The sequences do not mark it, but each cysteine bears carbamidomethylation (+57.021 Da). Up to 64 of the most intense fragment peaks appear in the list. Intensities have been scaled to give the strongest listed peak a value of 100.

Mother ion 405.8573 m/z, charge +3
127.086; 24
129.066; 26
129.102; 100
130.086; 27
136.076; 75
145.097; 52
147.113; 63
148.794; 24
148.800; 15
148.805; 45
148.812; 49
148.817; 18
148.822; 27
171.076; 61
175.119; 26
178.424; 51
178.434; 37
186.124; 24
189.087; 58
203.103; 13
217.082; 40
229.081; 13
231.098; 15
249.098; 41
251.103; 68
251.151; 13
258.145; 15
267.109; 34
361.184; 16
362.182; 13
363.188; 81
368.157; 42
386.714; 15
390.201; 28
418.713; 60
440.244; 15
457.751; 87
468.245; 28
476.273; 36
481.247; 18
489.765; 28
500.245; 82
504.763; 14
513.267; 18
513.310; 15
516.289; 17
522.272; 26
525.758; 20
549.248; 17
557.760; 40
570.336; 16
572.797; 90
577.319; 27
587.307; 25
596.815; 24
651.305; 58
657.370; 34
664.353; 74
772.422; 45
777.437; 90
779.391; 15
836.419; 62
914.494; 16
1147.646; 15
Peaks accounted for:
- 147.113: y1
- 651.305: y5
- 779.391: y6
- 390.201: y6(2+)
- 836.419: y7
- 418.713: y7(2+)
- 500.245: y8(2+)
- 557.760: y9(2+)
- 217.082: b2
- 129.102: y1-18
- 130.086: y1-17
- 258.145: y2-18
- 587.307: y5-64
- 772.422: y7-64
- 386.714: y7-64(2+)
- 468.245: y8-64(2+)
- 525.758: y9-64(2+)
- 549.248: y9-17(2+)
- 189.087: a2
- 136.076: immonium Y
Suggested sequence: TDYGKDLM[Oxidation]EK - very strong
Mods: oxidation on M8; Molecular formula: C51H82N12O20S; Mass error: +1.0 ppm; Share of listed intensity explained: 37%; Backbone bonds with an ion: 6 of 9; Source protein: Apolipoprotein A-II (APOA2, P02652); Position in protein: 42-51; Species: Homo sapiens; Precursor neutral mass: 1214.550 Da; Termini: one end was not made by the enzyme; Order taken from the database: D6-E9

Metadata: Species: Homo sapiens. Sample conditions: material: synovial fluid, immunoprecipitated; clinical group: rheumatoid arthritis. Enzyme used for proteolysis: trypsin. Fragmentation: HCD; instrument: Orbitrap Fusion Lumos.